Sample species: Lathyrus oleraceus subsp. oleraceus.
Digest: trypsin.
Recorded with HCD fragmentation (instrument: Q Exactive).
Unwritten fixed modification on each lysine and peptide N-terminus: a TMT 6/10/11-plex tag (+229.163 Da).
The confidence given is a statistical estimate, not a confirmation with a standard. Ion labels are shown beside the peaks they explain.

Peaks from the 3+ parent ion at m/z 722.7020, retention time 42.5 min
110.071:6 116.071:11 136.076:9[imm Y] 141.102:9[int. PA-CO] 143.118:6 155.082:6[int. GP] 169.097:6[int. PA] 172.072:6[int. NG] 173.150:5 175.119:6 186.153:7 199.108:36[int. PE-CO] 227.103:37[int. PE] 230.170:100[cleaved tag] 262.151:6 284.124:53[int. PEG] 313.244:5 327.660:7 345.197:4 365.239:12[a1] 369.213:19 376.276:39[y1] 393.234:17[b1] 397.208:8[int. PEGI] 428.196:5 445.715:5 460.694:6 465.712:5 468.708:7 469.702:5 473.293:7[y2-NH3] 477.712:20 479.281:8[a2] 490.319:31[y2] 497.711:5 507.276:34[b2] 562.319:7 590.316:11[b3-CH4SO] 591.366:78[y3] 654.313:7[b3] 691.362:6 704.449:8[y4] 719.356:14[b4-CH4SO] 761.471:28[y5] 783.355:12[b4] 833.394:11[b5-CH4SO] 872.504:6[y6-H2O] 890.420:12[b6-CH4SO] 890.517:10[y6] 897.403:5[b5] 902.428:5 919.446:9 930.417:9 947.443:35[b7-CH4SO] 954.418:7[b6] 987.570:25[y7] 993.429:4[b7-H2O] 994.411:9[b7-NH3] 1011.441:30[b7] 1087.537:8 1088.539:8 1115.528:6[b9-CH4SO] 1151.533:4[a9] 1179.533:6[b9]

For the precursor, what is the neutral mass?
A neutral mass of 2165.084 Da follows from (m/z − 1.00728) × 3.

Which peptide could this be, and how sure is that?
YNM[Oxidation]ENGGPAPEGITNK
Probability correct: 0.99

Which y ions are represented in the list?
y1, y2, y3, y4, y5, y6 and y7.

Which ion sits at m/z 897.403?
The peak at m/z 897.403 is assigned to b5, which represents the first 5 residues (YNMEN), charge 1+.

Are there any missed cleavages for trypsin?
Zero.